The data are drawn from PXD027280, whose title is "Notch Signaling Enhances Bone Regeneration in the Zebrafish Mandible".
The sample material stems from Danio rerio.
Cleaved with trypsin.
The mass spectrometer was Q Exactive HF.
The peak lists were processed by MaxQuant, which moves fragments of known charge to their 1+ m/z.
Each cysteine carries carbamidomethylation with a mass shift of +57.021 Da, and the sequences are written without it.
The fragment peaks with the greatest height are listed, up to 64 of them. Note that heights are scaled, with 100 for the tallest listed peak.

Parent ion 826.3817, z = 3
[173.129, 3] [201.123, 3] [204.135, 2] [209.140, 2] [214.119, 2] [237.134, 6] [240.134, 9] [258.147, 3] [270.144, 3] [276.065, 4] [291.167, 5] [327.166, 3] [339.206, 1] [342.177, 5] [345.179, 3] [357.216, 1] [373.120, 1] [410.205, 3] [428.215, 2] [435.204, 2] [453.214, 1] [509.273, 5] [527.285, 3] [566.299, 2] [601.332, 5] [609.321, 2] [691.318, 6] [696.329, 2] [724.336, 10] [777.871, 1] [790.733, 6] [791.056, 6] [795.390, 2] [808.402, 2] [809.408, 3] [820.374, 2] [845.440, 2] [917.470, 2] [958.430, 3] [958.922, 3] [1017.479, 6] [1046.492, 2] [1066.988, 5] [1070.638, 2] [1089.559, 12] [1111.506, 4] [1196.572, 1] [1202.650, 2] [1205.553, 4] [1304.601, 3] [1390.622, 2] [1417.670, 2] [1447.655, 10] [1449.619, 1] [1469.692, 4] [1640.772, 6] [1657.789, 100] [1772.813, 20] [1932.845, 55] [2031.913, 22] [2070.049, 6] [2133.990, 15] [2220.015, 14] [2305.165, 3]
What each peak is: 204.135 y2, 291.167 y3, 601.332 y6, 917.470 y8, 1205.553 y10, 1390.622 y12, 1447.655 y13, 724.336 y13^2+, 1657.789 y15, 1772.813 y16, 1932.845 y17, 2031.913 y18, 1066.988 y19^2+, 2220.015 y20, 258.147 b3, 345.179 b4, 1640.772 y15-NH3, 958.430 y17-NH3^2+, 240.134 b3-H2O, 327.166 b4-H2O, 428.215 b5-H2O, 527.285 b6-H2O, 820.374 parent-H2O^3+, 173.129 int(SL-CO), 201.123 int(SL), 214.119 int(NV), 276.065 int(CD), 373.120 int(CDP)
Possible peptides:
1) GSLSTVCDPIGGQCQCRPNVSGK [very strong]
Modified residues: only the fixed ones
Calculated monoisotopic mass: 2476.1257 Da
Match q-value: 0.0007
Protein's organism: Danio rerio
Observed mass: 2476.123 Da